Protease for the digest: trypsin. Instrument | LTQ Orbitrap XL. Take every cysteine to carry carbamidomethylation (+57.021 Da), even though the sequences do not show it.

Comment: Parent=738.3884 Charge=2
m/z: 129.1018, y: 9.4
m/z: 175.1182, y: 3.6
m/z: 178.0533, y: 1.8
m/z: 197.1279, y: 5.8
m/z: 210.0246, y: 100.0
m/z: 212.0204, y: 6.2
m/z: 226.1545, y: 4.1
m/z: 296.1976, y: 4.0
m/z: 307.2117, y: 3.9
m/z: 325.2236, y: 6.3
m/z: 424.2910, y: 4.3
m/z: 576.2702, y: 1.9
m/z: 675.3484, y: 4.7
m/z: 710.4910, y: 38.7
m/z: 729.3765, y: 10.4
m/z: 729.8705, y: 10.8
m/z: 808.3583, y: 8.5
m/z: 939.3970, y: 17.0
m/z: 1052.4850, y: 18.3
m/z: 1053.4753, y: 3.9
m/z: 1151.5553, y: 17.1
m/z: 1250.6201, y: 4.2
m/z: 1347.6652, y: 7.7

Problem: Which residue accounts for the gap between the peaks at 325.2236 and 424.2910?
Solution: A gap of 99.0674 fits valine (V), residue mass 99.0684.

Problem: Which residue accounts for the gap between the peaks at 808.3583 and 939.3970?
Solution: Here the gap is 131.0387, a match for methionine (M) with its residue mass of 131.0405.

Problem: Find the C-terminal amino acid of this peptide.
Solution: Arginine, i.e. R.

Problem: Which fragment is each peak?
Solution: y1 (175.1182); y5 (576.2702); y7 (808.3583); y8 (939.3970); y9 (1052.4850); y10 (1151.5553); y11 (1250.6201); y12 (1347.6652); b2 (226.1545); b3 (325.2236); b4 (424.2910); b3-H2O (307.2117); parent-H2O++ (729.3765); parent-NH3++ (729.8705); internal-PV (197.1279); internal-PVV (296.1976)

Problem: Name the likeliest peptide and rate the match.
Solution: KPVVLMTMGSQER 99%

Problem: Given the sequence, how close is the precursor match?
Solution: Theoretical m/z 738.3891; mass error -0.9 ppm.

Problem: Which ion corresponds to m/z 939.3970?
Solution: The peak at m/z 939.3970 belongs to y8, i.e. the last 8 residues (MTMGSQER), charge 1+.

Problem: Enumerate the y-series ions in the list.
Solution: y1, y5, y7, y8, y9, y10, y11 and y12.